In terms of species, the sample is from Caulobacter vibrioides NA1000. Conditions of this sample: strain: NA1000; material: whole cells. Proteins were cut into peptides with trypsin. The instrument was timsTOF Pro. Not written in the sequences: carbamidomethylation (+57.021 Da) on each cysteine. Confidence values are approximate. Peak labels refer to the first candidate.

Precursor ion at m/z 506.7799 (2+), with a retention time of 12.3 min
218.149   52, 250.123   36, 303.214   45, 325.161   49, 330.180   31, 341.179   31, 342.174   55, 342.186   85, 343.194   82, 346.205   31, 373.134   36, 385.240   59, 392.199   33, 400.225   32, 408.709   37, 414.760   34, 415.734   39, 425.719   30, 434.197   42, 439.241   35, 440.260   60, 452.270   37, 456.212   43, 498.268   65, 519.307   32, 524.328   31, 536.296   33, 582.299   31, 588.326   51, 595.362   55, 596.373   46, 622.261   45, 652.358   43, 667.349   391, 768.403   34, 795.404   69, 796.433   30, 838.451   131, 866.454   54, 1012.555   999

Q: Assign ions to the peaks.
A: y2 +AK = 218.149, y3 +Q = 346.205, y7++ = 400.225, b3 +RGQ = 342.186, b4 +P = 439.241, b6 +LD = 667.349, b7 +Q = 795.404, b8 +A = 866.454, y8-H2O = 838.451, b3-NH3 = 325.161, p-NH3++ = 498.268, p = 1012.555

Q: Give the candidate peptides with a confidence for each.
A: RGQPLDQAK, 0.99

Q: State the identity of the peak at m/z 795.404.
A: m/z 795.404: b7, the first 7 residues (RGQPLDQ), charge 1+.